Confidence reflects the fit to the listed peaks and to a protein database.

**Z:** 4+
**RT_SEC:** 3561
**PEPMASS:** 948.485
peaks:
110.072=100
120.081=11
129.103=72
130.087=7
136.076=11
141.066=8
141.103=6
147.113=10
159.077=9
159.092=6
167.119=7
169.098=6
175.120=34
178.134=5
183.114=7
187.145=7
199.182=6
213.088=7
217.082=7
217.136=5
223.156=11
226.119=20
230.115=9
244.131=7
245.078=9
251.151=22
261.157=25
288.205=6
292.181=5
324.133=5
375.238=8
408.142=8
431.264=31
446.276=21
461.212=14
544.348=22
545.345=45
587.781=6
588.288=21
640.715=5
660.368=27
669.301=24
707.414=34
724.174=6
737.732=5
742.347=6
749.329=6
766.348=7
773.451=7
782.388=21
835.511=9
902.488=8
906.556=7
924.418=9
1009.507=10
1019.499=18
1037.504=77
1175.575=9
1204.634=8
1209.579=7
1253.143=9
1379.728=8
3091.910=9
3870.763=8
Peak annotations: 147.11 (y1 +K); 261.16 (y2 +N); 431.26 (y4 +GL); 544.35 (y5 +L); 707.41 (y6 +Y); 835.51 (y7 +K); 906.56 (y8 +A); 1379.73 (y12); 766.35 (b6); 924.42 (b8 +AS); 1037.50 (b9 +L); 587.78 (b10^2+ +H); 129.10 (y1-H2O); 130.09 (y1-NH3); 244.13 (y2-NH3); 749.33 (b6-NH3); 1019.50 (b9-H2O); 1009.51 (a9); 141.07 (internal AS-H2O); 159.08 (internal AS); 217.08 (internal TD); 223.16 (internal LH-CO); 245.08 (internal DE); 251.15 (internal LH); 324.13 (internal DAH); 408.14 (internal DEY); 669.30 (internal PTFDAH); 110.07 (imm H); 120.08 (imm F); 136.08 (imm Y)
Peptide call: KMDEYVASLHLPTFDAHLTELTDEQAKYLGLNK (90%)
Modifications: none
Molecular formula: C170H264N42O54S
Share of listed intensity explained: 61%
Backbone bonds with an ion: 12 of 32
Protein match: Adenosylhomocysteinase 3 (AHCYL2, Q96HN2)
Location: 568-600
Taxon: Homo sapiens
Observed mass: 3789.911 Da
Order not shown by the fragments: K1-V6, A7-S8, L11-L21, T22-Q25, G30-L31

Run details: Sample organism: Homo sapiens. Digestion: trypsin. How were the ions fragmented? By HCD.